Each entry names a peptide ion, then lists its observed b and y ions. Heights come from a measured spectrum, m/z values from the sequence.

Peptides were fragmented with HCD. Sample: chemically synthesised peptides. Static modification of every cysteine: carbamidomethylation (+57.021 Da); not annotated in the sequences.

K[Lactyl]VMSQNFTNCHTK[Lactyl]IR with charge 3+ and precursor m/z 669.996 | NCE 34
175.119=73.3 "y1+"
288.203=29.8 "y2+"
300.192=100.0 "b2+"
363.716=3.3 "y5++"
431.232=29.3 "b3+"
488.319=39.3 "y3+"
500.753=22.2 "y7++"
504.745=2.3 "b8++"
518.264=3.8 "b4+"
589.367=72.0 "y4+"
726.426=57.5 "y5+"
760.366=5.6 "b6+"
854.898=2.7 "y13++"

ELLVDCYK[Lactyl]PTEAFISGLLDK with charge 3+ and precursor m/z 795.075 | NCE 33
147.113=43.9 "y1+"
243.134=100.0 "b2+"
262.140=44.1 "y2+"
356.218=38.9 "b3+"
375.224=25.1 "y3+"
455.286=17.3 "b4+"
545.329=30.9 "y5+"
632.361=85.0 "y6+"
645.851=14.2 "y12++"
646.316=13.1 "b10++"
745.445=59.9 "y7+"
819.890=18.6 "b13++"
892.514=52.1 "y8+"
963.551=42.6 "y9+"
1092.594=28.8 "y10+"
1193.641=12.0 "y11+"
1290.694=87.3 "y12+"

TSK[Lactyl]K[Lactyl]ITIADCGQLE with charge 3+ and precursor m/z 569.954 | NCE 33
148.060=100.0 "y1+"
189.087=8.9 "b2+"
261.145=62.3 "y2+"
295.163=16.9 "b4++"
351.705=6.6 "b5++"
389.203=21.7 "y3+"
402.229=24.5 "b6++"
458.771=5.6 "b7++"
494.290=7.7 "b8++"
589.319=63.2 "b4+"
702.403=35.7 "b5+"
803.451=26.9 "b6+"

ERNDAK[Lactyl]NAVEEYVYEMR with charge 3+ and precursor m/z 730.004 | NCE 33
175.119=15.2 "y1+"
286.151=1.6 "b2+"
306.159=30.3 "y2+"
393.691=7.6 "b6++"
400.194=2.0 "b3+"
435.202=15.4 "y3+"
450.712=21.1 "b7++"
486.231=55.4 "b8++"
495.223=1.7 "y7++"
515.221=12.7 "b4+"
535.765=4.3 "b9++"
586.258=17.2 "b5+"
598.265=58.8 "y4+"
600.286=4.4 "b10++"
664.807=2.3 "b11++"
697.334=38.0 "y5+"
786.374=25.9 "b6+"
860.397=47.9 "y6+"
900.417=24.5 "b7+"
971.454=55.9 "b8+"
989.440=51.9 "y7+"
1070.522=18.5 "b9+"
1118.482=100.0 "y8+"
1199.565=10.5 "b10+"
1217.551=26.6 "y9+"
1288.588=11.2 "y10+"
1328.608=15.8 "b11+"
1402.631=5.1 "y11+"
1491.671=3.5 "b12+"

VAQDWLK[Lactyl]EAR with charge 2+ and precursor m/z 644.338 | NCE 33
171.113=18.3 "b2+"
175.119=43.6 "y1+"
246.156=27.0 "y2+"
299.171=8.3 "b3+"
375.199=32.7 "y3+"
414.198=8.1 "b4+"
437.743=4.0 "y6++"
575.315=78.5 "y4+"
688.399=70.5 "y5+"
874.478=85.7 "y6+"
989.505=100.0 "y7+"
1117.564=46.1 "y8+"
1188.601=29.6 "y9+"

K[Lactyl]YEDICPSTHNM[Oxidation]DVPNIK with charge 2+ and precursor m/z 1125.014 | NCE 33
147.113=10.9 "y1+"
260.197=15.3 "y2+"
364.187=36.4 "b2+"
374.240=8.7 "y3+"
471.293=100.0 "y4+"
493.229=31.2 "b3+"
570.361=28.7 "y5+"
608.256=61.3 "b4+"
684.832=5.4 "y12++"
721.340=13.1 "b5+"
946.466=5.3 "y8+"
1083.525=4.8 "y9+"
1368.658=30.5 "y12+"

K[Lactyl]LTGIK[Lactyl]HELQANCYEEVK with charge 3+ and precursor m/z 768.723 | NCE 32
147.113=53.1 "y1+"
246.181=49.6 "y2+"
314.207=100.0 "b2+"
375.224=19.8 "y3+"
393.242=1.0 "b6++"
415.255=60.1 "b3+"
461.771=11.3 "b7++"
472.277=30.0 "b4+"
504.266=15.3 "y4+"
526.293=26.5 "b8++"
582.835=13.4 "b9++"
585.361=8.7 "b5+"
646.864=8.7 "b10++"
667.330=18.2 "y5+"
682.383=2.5 "b11++"
691.816=4.3 "y11++"
785.477=5.3 "b6+"
922.536=3.3 "b7+"
945.457=7.8 "y15++"
965.472=6.5 "b15++"
1029.994=1.7 "b16++"
1051.578=12.7 "b8+"
1164.662=10.1 "b9+"
1292.721=2.0 "b10+"
1363.758=3.3 "b11+"
1477.801=2.2 "b12+"